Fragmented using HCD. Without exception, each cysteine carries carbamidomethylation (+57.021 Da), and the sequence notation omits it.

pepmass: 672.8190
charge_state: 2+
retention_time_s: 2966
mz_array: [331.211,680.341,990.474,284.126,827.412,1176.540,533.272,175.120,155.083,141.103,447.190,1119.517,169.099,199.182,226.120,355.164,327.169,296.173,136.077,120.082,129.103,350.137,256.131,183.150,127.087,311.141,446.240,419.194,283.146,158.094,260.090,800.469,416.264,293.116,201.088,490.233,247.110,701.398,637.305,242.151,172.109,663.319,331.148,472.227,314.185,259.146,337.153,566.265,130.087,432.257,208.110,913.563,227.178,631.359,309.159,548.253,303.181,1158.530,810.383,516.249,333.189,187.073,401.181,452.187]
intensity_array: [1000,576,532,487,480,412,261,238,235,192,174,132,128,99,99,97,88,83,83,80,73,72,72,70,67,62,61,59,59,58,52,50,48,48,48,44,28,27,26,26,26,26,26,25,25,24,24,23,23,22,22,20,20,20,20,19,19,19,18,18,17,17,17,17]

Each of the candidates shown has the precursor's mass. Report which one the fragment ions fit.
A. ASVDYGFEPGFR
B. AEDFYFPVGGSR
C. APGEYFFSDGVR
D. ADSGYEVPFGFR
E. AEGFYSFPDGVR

Candidate C, APGEYFFSDGVR. The b and y ions that match come to 2 for A, 3 for B, 13 for C, 3 for D and 5 for E.

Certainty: 99%
Assigned peaks: y1 = 175.120, y3 = 331.211, y4 = 446.240, y5 = 533.272, y6 = 680.341, y7 = 827.412, y8 = 990.474, y9 = 1119.517, y10 = 1176.540, y11(2+) = 637.305, b2 = 169.099, b3 = 226.120, b4 = 355.164, y1-17 = 158.094, y3-17 = 314.185, y5-17 = 516.249, y6-17 = 663.319, y7-17 = 810.383, y10-18 = 1158.530, b3-18 = 208.110, b4-18 = 337.153, a2 = 141.103, a4 = 327.169, internal PG-28 = 127.087, internal PG = 155.083, internal GE = 187.073, internal SDG = 260.090, internal YF-28 = 283.146, internal PGE = 284.126, internal EY = 293.116, internal YF = 311.141, internal GEY = 350.137, internal PGEY = 447.190, imm F = 120.082, imm Y = 136.077